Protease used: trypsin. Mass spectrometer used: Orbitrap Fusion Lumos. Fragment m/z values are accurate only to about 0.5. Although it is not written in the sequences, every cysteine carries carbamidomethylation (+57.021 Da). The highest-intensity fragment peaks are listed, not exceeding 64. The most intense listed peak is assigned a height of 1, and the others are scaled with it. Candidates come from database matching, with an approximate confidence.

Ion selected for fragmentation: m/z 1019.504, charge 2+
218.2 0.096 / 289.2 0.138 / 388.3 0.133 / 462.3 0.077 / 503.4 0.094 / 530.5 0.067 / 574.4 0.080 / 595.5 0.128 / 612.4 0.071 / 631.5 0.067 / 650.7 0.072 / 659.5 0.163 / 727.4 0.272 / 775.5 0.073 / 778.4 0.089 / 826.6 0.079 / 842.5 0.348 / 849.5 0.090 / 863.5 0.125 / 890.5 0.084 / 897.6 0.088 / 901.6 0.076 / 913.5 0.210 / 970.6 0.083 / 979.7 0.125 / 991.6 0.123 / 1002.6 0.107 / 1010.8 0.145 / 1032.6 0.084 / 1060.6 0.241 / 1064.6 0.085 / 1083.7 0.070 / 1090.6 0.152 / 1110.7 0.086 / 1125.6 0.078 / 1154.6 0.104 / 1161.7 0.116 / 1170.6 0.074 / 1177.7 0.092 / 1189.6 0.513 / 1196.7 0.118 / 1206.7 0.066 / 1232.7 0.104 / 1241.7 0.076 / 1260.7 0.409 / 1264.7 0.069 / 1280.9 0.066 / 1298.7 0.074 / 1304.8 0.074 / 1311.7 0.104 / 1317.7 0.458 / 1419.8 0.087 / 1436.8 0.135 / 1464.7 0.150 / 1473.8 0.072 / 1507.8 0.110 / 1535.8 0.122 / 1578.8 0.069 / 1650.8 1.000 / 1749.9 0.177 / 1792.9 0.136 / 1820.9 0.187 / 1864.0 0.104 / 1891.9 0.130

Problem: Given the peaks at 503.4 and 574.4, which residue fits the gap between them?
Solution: Measured gap 71.0 versus residue mass 71.0: a match to alanine (A).

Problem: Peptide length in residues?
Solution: 19 residues long.

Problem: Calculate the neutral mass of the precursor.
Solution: The expression (m/z − 1.00728) × 2 evaluates to 2036.993 Da.

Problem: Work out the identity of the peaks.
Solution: 218.2 (y2 +AK), 289.2 (y3 +A), 388.3 (y4 +V), 503.4 (y5 +D), 574.4 (y6 +A), 778.4 (y8 +GF), 849.5 (y9 +A), 1125.6 (y11 +FE), 1196.7 (y12 +A), 1311.7 (y13 +D), 612.4 (b5), 727.4 (b6 +D), 842.5 (b7 +D), 913.5 (b8 +A), 1060.6 (b9 +F), 1189.6 (b10 +E), 1260.7 (b11 +A), 1317.7 (b12 +G), 659.5 (b12^2), 1464.7 (b13 +F), 1535.8 (b14 +A), 1650.8 (b15 +D), 1749.9 (b16 +V), 1820.9 (b17 +A), 1891.9 (b18 +A), 1032.6 (a9), 1161.7 (a10), 1232.7 (a11), 1507.8 (a14), 1792.9 (a17), 1864.0 (a18), 595.5 (b5-NH3 or b10^2), 1010.8 (precursor-H2O^2)

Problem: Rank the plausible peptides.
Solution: AVRVWDDAFEAGFADVAAK
Posterior probability: 99%

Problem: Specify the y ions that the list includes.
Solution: y2, y3, y4, y5, y6, y8, y9, y11, y12 and y13.

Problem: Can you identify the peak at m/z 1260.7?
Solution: The signal at m/z 1260.7 corresponds to b11, namely the first 11 residues (AVRVWDDAFEA), charge 1+.